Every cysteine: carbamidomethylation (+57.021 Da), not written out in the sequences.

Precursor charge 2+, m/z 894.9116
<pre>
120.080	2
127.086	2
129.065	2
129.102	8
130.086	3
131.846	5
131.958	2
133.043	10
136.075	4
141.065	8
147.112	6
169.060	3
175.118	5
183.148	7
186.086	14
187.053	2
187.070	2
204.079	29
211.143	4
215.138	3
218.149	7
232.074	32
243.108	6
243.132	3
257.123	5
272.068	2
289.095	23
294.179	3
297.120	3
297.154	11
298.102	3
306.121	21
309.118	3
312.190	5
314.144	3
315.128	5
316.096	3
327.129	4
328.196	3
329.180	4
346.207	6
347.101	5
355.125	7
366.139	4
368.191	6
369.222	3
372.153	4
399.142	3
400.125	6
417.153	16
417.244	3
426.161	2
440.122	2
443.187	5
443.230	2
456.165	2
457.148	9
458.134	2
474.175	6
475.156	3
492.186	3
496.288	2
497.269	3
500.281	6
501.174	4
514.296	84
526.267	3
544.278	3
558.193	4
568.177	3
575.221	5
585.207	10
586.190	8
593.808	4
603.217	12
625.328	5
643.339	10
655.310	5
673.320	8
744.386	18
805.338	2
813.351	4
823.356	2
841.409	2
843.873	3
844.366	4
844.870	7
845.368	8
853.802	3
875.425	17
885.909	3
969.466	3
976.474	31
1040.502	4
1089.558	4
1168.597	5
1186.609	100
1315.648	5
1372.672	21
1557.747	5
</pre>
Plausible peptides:
* CAGQGEPITMTEPAQAK, 99%
Error: -5.3 ppm; Bonds covered: 15 of 16; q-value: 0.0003; From protein: Titin (Ttn, A2ASS6); Location: 29036-29052; Protein's organism: Mus musculus; Termini: one end was not made by the enzyme; Order not fixed by the main ion series: C1-A2
Fragment ions: 147.112 (y1); 218.149 (y2); 346.207 (y3); 417.244 (y4); 514.296 (y5); 643.339 (y6); 744.386 (y7); 875.425 (y8); 976.474 (y9); 1089.558 (y10); 1186.609 (y11); 593.808 (y11²⁺); 1315.648 (y12); 1372.672 (y13); 1557.747 (y15); 232.074 (b2); 289.095 (b3); 417.153 (b4); 474.175 (b5); 603.217 (b6); 813.351 (b8); 129.102 (y1-H2O); 130.086 (y1-NH3); 328.196 (y3-H2O); 329.180 (y3-NH3); 497.269 (y5-NH3); 625.328 (y6-H2O); 1168.597 (y11-H2O); 399.142 (b4-H2O); 400.125 (b4-NH3); 456.165 (b5-H2O); 457.148 (b5-NH3); 585.207 (b6-H2O); 586.190 (b6-NH3); 133.043 (a1); 204.079 (a2); 575.221 (a6); 885.909 (prec-H2O²⁺); 129.065 (int AG); 169.060 (int GE-H2O); 183.148 (int PI-CO); 186.086 (int GQ); 187.070 (int GE); 211.143 (int PI); 215.138 (int IT); 243.108 (int GQG); 257.123 (int AGQ); 294.179 (int PIT-H2O); 297.120 (int QGE-H2O); 297.154 (int PAQ); 312.190 (int PIT); 314.144 (int AGQG); 315.128 (int QGE); 368.191 (int PAQA); 372.153 (int GQGE); 443.230 (int PITM); 544.278 (int PITMT); 673.320 (int PITMTE)

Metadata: The sample comes from Mus musculus. Experimental condition: strain: C57BL/6J; material: quadriceps muscle; extract: multiplexed kinase inhibitor bead enrichment. Peptides were produced with trypsin as the protease. Which instrument and fragmentation? Q Exactive HF and HCD.